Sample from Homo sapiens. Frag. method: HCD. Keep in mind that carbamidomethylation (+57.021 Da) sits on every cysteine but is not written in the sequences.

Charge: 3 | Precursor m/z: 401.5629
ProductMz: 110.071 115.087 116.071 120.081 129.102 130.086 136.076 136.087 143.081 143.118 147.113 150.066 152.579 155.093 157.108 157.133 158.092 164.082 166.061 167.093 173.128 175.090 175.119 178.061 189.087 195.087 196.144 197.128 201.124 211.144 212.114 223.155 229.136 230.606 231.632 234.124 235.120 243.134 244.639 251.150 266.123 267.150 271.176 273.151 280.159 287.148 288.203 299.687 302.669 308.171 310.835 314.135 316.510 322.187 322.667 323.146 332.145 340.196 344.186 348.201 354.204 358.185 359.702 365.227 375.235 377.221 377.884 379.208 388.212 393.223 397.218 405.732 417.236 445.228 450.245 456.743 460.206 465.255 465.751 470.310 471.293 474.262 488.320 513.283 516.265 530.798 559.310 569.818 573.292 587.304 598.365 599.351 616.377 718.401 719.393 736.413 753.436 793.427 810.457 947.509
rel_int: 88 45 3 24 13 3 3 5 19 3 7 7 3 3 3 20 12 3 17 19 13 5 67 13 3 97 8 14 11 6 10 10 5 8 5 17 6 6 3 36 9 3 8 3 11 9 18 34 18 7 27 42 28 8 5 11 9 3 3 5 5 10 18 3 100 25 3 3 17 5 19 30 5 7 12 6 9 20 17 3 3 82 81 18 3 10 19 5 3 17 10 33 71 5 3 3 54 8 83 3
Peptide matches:
1) AAIHGHQLSLR	0.99
Share of listed intensity explained: 75% | Bond coverage: 10 of 10 | From protein: Ankyrin repeat and SOCS box protein 9 (ASB9, Q96DX5) | Position in protein: 43-53 | Organism: Homo sapiens | Residues whose order the peaks leave open: none
Assigned peaks: 110.07 imm H, 115.09 a(2)+, 143.08 b(2)+, 157.11 y(1)-H2O+, 158.09 y(1)-NH3+, 167.09 internal HG-CO, 173.13 internal LS-CO, 175.12 y(1)+, 195.09 internal HG, 201.12 internal LS, 223.16 internal IH-CO, 251.15 internal IH, 266.12 internal HQ, 271.18 y(2)-NH3+, 288.20 y(2)+, 299.69 y(5)-H2O++, 308.17 internal IHG, 316.51 y(8)+++, 322.19 internal AIH, 323.15 internal GHQ, 332.15 internal HGH, 354.20 y(9)+++, 358.19 b(7)++, 365.23 a(4)+, 375.24 y(3)+, 377.22 y(6)++, 377.88 y(10)+++, 379.21 internal HQL, 393.22 b(4)+, 397.22 y(7)-NH3++, 405.73 y(7)++, 445.23 internal IHGH, 450.25 b(5)+, 460.21 internal HGHQ, 465.26 y(8)-H2O++, 465.75 y(8)-NH3++, 470.31 y(4)-H2O+, 471.29 y(4)-NH3+, 474.26 y(8)++, 488.32 y(4)+, 530.80 y(9)++, 559.31 a(6)+, 587.30 b(6)+, 598.37 y(5)-H2O+, 599.35 y(5)-NH3+, 616.38 y(5)+, 736.41 y(6)-NH3+, 753.44 y(6)+, 793.43 y(7)-NH3+, 810.46 y(7)+, 947.51 y(8)+